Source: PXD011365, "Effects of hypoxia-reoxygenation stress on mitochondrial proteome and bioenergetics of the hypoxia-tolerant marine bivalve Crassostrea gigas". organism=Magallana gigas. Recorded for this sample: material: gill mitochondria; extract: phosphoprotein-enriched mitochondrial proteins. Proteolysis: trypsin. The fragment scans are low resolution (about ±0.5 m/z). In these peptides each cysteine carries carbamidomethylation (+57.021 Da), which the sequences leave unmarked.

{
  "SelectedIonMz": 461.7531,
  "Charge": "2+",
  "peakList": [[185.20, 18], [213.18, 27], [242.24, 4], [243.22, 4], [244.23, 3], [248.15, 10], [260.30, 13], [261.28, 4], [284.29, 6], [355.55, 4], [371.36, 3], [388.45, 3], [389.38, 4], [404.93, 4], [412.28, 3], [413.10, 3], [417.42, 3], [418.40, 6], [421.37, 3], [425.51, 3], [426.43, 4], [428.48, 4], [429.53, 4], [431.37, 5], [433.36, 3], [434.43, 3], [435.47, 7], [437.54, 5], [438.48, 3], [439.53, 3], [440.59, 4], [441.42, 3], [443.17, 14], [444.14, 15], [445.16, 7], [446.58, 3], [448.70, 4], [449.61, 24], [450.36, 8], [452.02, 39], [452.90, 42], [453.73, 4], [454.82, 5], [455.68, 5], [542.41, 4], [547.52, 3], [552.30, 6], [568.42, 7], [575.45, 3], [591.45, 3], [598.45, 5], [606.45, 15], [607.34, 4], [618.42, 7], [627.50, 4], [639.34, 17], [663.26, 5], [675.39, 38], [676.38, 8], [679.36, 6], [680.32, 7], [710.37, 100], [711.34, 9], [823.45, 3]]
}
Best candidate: VLASYNQK
How sure: 0.95
Competing matches: -
Chemical formula: C41H67N11O13; Theoretical neutral mass: 921.4920 Da; Bond coverage: 5 of 7; Order not shown by the fragments: N6-K8
Fragment ions:
- 185.20: a2
- 213.18: b2
- 284.29: b3
- 389.38: y3
- 452.90: parent-H2O^2
- 552.30: y4
- 639.34: y5
- 710.37: y6
- 711.34: y6 13C
- 823.45: y7